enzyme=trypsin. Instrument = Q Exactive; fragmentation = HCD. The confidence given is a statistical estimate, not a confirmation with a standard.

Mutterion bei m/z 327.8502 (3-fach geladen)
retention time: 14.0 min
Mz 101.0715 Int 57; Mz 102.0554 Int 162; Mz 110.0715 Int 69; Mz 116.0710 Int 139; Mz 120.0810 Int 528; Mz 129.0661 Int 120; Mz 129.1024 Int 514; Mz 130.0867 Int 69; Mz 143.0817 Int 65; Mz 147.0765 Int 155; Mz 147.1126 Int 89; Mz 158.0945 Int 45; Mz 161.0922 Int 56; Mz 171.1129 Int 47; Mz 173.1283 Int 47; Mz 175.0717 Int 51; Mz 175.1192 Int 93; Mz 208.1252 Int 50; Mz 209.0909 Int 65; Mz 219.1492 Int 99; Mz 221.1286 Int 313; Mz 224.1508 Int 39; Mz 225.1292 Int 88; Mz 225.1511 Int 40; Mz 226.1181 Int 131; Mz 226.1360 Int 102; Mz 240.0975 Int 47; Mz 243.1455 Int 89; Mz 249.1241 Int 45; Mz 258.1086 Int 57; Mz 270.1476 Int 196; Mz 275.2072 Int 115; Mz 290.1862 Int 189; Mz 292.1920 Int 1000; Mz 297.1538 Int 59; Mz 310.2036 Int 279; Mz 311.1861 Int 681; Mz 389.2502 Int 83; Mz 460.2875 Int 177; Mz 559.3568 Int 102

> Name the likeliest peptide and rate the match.
SSTFVANKK
P(correct): 0.99
Close rivals: none

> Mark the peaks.
imm(F) 120.08
y1-H2O 129.10
y1-NH3 130.09
a2 147.08
y1 147.11
b2 175.07
b3-H2O 258.11
y2 275.21
y3 389.25
y4 460.29
y5 559.36